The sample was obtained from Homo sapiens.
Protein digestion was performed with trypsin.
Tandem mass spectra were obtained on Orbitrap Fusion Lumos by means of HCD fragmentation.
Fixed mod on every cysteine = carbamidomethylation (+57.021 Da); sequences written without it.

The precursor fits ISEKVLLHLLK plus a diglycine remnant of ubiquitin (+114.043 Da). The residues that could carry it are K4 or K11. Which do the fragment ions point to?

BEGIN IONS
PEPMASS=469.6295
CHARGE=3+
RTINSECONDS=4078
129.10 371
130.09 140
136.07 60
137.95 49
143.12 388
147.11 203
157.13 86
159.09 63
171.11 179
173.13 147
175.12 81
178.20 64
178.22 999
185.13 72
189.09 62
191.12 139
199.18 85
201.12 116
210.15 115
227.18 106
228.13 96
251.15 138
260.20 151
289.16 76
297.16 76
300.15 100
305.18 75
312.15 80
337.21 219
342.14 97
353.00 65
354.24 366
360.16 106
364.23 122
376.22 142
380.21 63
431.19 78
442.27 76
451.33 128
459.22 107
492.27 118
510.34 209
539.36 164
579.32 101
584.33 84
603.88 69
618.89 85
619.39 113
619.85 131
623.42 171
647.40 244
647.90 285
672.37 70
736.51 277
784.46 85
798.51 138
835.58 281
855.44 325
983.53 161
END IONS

What is seen for y_4 at 510.34, y_6 at 736.51 and y_7 at 835.58 fits K4 and does not fit K11. The location is K4: ISEK(+114.04)VLLHLLK.

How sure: 0.99
Fragment ions:
  147.11 y_1
  260.20 y_2
  510.34 y_4
  623.42 y_5
  736.51 y_6
  835.58 y_7
  539.36 y_8^2
  603.88 y_9^2
  647.40 y_10^2
  201.12 b_2
  784.46 b_6
  129.10 y_1-18
  130.09 y_1-17
  312.15 b_3-18
  173.13 a_2
  364.23 int(LLH)
  459.22 int(SEK(+114.04))
  647.90 y_10^2+i